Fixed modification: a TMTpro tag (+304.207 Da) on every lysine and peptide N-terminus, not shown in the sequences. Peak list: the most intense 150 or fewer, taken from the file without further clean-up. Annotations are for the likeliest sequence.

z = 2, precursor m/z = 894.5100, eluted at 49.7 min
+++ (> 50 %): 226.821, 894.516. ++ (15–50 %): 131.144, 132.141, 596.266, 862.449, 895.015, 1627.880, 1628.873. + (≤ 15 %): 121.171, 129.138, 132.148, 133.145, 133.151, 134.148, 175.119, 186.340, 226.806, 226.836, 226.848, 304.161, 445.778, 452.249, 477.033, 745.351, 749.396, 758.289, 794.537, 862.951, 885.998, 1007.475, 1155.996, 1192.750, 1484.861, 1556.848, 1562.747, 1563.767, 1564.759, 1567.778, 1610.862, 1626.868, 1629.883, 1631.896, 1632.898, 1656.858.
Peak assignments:
y1 175.119
y2 304.161
y4 596.266
b2 794.537
b6 1192.750
b8 1484.861
precursor-NH3^2+ 885.998
reporter 129.138
reporter 131.144
reporter 132.141
reporter 132.148
reporter 133.145
reporter 133.151
reporter 134.148
Candidate: GKVIADYEER (90%)
Theoretical neutral mass: 1787.0074 Da; Precursor mass error: -1.1 ppm; Matched intensity: 27%; Bond coverage: 4 of 9; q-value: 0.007

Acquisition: The protease used was trypsin. The data come from Orbitrap Fusion Lumos.